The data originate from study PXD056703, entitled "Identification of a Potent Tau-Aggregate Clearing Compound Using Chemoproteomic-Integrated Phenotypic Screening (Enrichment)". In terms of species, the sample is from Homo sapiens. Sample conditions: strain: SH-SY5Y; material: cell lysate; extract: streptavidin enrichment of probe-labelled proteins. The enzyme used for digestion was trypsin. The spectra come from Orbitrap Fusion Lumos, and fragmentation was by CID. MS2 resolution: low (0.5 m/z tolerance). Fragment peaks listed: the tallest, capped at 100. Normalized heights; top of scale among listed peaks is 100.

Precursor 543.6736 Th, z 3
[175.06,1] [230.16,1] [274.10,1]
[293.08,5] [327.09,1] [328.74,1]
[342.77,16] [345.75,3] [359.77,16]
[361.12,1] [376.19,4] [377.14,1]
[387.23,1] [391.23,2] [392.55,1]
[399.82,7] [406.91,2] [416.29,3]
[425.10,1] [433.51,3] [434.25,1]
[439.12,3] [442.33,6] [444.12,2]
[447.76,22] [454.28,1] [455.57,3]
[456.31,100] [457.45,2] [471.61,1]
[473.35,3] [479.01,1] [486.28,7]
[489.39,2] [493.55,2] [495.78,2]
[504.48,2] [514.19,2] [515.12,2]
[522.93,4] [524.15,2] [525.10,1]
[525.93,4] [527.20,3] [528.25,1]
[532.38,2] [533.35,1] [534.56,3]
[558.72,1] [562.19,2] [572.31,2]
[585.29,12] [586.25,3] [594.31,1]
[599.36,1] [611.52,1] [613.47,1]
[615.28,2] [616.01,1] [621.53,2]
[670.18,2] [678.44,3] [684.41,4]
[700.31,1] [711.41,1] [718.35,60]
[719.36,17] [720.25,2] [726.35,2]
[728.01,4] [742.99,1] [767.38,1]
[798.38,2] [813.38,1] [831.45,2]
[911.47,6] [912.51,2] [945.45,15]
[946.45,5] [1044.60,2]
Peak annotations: {"y6": 718.35, "y6(2+)": 359.77, "y7": 831.45, "y7(2+)": 416.29, "y8": 945.45, "y8(2+)": 473.35, "y9(2+)": 522.93, "b2": 486.28, "b3": 585.29, "b4": 684.41, "b4(2+)": 342.77, "b5(2+)": 399.82, "b6": 911.47, "b6(2+)": 456.31, "b10(2+)": 678.44, "b11(2+)": 728.01, "b6-17(2+) or b6-18(2+)": 447.76, "b3+i": 586.25, "y6+i": 719.36, "b6+i": 912.51, "y8+i": 946.45}
Ranked matches:
1. K[TMT6plex]QVVNIPSFIVR (confidence 98%)
Calculated monoisotopic mass: 1627.9977 Da
Precursor error: +0.8 ppm
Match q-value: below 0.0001
Protein: Small ribosomal subunit protein uS4 (RPS9, P46781)
Location: 139-150
Protein's organism: Homo sapiens